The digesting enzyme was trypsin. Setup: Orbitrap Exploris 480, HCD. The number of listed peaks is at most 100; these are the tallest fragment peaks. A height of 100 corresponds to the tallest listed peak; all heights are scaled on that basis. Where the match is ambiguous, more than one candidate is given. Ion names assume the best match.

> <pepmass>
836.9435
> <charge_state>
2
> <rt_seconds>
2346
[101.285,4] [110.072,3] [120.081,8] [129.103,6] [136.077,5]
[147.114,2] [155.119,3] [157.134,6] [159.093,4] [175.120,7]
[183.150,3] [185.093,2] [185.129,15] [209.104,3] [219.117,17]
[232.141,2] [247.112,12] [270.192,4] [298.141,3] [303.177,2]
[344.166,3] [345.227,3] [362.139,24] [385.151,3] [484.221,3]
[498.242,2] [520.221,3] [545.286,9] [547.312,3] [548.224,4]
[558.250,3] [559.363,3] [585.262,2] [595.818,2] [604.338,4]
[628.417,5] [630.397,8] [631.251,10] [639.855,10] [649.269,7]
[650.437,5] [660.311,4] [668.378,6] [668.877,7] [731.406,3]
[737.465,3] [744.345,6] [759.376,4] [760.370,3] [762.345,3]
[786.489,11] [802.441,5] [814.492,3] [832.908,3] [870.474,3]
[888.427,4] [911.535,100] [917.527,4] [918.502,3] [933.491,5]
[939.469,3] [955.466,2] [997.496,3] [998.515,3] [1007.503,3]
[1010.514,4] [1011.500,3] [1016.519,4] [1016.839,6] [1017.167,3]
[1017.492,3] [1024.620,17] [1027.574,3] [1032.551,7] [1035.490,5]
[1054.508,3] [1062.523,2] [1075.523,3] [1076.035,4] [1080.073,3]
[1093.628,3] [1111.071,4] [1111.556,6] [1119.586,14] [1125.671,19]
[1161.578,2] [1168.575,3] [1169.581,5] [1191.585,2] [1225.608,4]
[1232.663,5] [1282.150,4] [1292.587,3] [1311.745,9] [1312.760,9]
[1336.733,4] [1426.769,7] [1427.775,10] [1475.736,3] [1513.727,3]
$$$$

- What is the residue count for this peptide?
  15 residues in total.

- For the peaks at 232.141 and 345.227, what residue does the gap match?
  That is a gap of 113.086, so it matches leucine or isoleucine (L/I) (residue mass 113.084).

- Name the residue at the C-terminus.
  That is arginine (R).

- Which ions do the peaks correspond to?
  - y1, 175.120
- y2, 232.141
- y3, 345.227
- y6, 628.417
- y8, 814.492
- y9, 911.535
- y10, 1024.620
- y11, 1125.671
- y12, 1311.745
- y13, 1426.769
- b2, 247.112
- b3, 362.139
- b4, 548.224
- b5, 649.269
- b6, 762.345
- b3-CH4SO, 298.141
- b4-CH4SO, 484.221
- b5-H2O, 631.251
- b6-H2O, 744.345
- a2, 219.117
- a4, 520.221
- imm W, 159.093
- y12 M+1, 1312.760
- y13 M+1, 1427.775

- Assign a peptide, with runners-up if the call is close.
  M[Oxidation]VDWTIPGEAVILGR
Posterior probability: 99%
Another precursor seems to contribute: RLPGLLSGGNQNALSDMGVAALSLR (3+, m/z 837.46): b2 270.192, y5 559.363, y6 630.397, b6 650.437, b7 737.465, y8 786.489, y9 917.527, y10 1032.551, y11 1119.586